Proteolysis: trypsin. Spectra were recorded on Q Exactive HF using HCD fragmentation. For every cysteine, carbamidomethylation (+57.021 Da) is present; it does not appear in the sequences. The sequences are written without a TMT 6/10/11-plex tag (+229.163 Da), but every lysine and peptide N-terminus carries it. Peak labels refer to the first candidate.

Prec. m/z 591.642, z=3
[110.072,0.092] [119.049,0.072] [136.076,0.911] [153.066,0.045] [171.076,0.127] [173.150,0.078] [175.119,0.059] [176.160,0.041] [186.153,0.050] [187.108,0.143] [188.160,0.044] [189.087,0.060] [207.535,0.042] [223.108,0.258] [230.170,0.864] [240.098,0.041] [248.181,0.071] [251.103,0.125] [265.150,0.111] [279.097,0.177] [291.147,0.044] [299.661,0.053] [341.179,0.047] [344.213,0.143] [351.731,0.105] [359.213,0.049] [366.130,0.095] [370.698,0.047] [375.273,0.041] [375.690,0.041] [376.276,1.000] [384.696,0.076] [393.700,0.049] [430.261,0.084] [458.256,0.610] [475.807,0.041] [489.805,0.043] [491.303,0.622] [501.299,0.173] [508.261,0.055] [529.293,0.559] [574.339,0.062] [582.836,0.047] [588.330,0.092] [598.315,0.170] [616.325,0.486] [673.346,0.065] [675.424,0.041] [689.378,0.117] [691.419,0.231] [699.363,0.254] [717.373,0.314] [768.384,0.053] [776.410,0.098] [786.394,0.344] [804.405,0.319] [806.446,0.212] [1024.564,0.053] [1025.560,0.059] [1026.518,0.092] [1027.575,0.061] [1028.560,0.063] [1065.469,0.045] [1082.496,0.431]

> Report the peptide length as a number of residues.
Number of residues: 12.

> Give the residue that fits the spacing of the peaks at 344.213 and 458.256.
Observed difference: 114.043. Matching residue: asparagine (N). Residue mass: 114.043.

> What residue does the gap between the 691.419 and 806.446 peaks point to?
Here the gap is 115.027, a match for aspartate (D) with its residue mass of 115.027.

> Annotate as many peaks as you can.
376.276: y(1)+, 491.303: y(2)+, 691.419: y(4)+, 806.446: y(5)+, 344.213: b(1)+, 458.256: b(2)+, 529.293: b(3)+, 616.325: b(4)+, 717.373: b(5)+, 804.405: b(6)+, 1082.496: b(8)+, 574.339: y(3)-H2O+, 598.315: b(4)-H2O+, 699.363: b(5)-H2O+, 786.394: b(6)-H2O+, 1065.469: b(8)-NH3+, 430.261: a(2)+, 501.299: a(3)+, 588.330: a(4)+, 689.378: a(5)+, 776.410: a(6)+, 171.076: int. ST-H2O, 189.087: int. ST, 223.108: int. SY-CO, 251.103: int. SY, 279.097: int. YD, 366.130: int. SYD, 136.076: imm(Y), 230.170: whole tag

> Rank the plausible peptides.
NNASTSYDVTDK
Certainty: 99%